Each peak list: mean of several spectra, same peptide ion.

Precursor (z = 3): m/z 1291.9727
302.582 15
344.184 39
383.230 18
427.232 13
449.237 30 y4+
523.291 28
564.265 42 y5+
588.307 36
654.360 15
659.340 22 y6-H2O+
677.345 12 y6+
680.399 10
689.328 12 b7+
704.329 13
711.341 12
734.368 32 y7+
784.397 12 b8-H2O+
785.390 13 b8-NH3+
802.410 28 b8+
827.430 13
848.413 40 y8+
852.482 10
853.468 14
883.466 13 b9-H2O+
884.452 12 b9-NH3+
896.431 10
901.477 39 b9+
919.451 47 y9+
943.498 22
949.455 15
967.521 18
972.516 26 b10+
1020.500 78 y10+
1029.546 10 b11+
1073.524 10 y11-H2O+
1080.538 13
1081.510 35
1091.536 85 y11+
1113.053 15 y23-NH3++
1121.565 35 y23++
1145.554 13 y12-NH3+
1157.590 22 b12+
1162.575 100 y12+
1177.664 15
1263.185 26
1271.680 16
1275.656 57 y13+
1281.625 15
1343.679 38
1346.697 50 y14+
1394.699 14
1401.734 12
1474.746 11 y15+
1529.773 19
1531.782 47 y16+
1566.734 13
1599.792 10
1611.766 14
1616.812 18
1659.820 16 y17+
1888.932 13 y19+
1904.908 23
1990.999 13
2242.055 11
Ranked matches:
1. FAGDLGQLVAGQIM(ox)QSPAGQTQQGQALAATANGIDSNTK | 0.98
PTMs: oxidation on M14; Elemental formula: C162H265N49O59S; Monoisotopic mass: 3872.8963 Da; Explained intensity: 61%; Backbone bonds with an ion: 22 of 38; Source protein: Long-chain fatty acid transport protein (fadL, P10384); Protein's organism: Escherichia coli

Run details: The sample material stems from Escherichia coli. Fragmented by HCD.